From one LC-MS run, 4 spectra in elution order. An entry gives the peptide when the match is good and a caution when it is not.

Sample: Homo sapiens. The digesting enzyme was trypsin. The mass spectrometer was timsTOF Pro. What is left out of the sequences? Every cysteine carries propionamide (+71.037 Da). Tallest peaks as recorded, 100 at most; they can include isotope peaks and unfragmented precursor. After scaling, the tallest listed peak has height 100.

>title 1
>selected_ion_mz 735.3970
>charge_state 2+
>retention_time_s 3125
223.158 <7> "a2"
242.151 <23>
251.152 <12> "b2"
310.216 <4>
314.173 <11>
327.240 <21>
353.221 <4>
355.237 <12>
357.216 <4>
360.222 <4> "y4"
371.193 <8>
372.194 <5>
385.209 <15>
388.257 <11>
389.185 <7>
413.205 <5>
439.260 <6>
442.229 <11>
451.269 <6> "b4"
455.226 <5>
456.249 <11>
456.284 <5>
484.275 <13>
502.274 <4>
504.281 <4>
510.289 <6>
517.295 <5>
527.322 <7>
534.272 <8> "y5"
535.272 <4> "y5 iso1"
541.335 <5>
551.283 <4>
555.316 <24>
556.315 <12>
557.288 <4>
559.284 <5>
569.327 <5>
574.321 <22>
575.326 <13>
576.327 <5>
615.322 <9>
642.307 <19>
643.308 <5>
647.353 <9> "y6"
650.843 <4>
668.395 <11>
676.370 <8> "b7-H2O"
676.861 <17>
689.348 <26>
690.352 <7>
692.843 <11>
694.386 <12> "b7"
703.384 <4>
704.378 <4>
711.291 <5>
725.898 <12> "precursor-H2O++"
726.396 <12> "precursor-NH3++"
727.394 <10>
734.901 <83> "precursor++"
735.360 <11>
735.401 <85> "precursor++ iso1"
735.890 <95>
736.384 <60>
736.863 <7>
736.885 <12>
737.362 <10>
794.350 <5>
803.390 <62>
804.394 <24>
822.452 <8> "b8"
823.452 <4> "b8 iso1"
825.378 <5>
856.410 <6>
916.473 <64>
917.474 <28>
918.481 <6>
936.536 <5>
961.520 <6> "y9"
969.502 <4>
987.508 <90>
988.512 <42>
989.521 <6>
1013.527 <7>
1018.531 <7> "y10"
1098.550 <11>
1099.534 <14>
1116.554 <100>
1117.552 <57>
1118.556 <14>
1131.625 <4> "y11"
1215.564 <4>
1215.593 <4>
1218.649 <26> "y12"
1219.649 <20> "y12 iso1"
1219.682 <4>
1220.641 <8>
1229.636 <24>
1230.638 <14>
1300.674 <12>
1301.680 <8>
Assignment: HLSLGSVQLCGVGK isolated at M+1, 0.85

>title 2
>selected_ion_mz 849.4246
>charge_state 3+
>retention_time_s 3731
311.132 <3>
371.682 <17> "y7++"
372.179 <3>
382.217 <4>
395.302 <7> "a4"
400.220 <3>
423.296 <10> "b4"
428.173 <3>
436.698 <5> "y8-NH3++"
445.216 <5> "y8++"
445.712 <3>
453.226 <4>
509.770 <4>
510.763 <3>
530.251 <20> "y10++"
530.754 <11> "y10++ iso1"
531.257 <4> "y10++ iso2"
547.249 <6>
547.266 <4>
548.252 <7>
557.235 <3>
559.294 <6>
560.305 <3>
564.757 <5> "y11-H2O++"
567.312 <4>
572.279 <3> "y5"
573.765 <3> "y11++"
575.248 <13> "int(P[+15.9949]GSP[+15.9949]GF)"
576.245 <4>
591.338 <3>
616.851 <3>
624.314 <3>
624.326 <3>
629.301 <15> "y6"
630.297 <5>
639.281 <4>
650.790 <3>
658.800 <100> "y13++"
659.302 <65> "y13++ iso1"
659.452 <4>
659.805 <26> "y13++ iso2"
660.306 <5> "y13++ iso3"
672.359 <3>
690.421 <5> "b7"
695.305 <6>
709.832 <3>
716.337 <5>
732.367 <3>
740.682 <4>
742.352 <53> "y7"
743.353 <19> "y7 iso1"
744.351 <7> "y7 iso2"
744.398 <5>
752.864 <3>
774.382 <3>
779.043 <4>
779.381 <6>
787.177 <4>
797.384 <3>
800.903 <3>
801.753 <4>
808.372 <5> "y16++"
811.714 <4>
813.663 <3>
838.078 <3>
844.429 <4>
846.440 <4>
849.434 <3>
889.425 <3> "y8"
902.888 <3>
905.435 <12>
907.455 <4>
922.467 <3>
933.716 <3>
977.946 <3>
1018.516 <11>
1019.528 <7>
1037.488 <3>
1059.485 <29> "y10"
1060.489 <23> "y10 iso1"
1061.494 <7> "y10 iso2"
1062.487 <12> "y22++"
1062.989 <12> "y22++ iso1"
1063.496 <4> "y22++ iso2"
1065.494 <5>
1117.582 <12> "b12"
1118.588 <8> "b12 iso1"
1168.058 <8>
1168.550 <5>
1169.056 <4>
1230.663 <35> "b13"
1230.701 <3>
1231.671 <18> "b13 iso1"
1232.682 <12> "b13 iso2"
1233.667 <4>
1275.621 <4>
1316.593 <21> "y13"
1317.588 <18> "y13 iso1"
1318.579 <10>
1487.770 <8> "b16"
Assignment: IVPLP[+15.9949]GPP[+15.9949]GAEGLP[+15.9949]GSP[+15.9949]GFP[+15.9949]GPQGDR, 0.35

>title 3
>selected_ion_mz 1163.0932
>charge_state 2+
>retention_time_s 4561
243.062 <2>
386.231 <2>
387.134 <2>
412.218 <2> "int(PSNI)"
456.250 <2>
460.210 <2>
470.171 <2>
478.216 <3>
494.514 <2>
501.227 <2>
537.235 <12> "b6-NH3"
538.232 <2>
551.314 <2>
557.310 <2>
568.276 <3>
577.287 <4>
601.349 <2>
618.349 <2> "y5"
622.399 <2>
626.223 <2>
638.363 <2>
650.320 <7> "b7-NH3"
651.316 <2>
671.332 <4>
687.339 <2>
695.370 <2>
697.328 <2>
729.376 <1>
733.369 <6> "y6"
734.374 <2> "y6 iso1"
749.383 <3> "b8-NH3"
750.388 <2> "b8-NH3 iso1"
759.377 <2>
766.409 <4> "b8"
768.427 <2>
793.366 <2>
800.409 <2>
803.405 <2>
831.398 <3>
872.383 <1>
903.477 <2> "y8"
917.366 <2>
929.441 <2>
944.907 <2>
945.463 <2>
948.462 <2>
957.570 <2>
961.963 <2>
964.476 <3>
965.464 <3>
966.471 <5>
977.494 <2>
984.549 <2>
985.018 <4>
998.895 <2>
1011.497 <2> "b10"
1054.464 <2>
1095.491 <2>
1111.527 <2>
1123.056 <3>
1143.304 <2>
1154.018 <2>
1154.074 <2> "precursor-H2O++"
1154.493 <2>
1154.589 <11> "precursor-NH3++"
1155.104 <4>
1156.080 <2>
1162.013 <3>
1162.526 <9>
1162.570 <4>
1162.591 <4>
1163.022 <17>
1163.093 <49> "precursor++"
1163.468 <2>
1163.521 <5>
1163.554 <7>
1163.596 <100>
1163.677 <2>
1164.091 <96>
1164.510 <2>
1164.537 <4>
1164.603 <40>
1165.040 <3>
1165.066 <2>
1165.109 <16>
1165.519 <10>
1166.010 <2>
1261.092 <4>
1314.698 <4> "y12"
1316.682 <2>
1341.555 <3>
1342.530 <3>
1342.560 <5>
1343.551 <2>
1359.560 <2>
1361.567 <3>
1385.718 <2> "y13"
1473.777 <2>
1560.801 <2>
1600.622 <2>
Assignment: QGN[+0.9840]GPVLVCAPSNIAVDQLTEK, 0.40

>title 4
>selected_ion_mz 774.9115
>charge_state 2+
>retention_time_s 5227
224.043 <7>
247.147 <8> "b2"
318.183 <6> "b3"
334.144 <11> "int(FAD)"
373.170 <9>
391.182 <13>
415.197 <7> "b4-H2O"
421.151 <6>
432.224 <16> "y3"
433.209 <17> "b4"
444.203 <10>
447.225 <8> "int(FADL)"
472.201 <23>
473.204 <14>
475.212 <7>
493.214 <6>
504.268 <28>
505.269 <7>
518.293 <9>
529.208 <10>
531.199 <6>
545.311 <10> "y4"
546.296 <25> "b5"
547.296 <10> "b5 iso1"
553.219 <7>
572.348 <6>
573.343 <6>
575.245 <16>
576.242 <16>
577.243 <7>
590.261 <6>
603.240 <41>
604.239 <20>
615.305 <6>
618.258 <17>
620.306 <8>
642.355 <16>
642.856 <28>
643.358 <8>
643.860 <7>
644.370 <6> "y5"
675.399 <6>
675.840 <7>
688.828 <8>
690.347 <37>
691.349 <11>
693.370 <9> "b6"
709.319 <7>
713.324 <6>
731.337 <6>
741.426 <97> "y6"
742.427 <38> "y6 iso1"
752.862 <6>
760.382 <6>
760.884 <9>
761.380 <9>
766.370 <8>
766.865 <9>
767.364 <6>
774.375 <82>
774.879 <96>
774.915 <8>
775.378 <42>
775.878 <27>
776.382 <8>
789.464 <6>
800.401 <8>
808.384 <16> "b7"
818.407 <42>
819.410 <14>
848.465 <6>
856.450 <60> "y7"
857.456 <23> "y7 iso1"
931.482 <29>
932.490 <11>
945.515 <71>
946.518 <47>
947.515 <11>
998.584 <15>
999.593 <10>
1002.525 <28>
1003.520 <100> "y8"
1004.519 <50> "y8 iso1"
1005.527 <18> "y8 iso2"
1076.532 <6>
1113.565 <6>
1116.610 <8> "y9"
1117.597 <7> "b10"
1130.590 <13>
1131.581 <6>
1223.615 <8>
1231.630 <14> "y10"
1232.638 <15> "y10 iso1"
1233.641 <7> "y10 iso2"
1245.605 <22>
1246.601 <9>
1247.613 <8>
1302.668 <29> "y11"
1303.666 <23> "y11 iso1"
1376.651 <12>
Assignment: VFADLFDPVIQER, 0.99